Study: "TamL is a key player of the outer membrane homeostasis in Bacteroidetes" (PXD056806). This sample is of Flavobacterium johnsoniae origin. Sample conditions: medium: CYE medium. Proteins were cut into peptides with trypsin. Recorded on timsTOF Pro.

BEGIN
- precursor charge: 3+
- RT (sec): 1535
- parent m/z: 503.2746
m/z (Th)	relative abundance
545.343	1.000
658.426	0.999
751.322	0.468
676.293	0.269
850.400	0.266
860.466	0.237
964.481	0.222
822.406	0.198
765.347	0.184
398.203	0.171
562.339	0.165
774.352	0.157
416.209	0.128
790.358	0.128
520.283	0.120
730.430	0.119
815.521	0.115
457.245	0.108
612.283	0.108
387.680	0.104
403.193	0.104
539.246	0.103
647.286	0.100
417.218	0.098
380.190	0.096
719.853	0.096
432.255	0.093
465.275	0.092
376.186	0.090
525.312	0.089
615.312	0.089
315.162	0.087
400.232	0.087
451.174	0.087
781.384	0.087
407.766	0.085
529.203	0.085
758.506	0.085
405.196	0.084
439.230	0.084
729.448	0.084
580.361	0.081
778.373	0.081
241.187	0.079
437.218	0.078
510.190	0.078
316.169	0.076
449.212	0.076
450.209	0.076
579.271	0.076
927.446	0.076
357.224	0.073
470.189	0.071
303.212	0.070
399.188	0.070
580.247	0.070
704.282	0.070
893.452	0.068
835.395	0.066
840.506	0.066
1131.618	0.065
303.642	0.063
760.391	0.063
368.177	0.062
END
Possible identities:
  INTSYGDILAELAK, 0.60
Neutral mass: 1506.802 Da
Interpreted peaks: 751.32 = b7, 398.20 = b4-H2O, 416.21 = b4, 465.28 = y9^2, 579.27 = b5, 399.19 = b4-NH3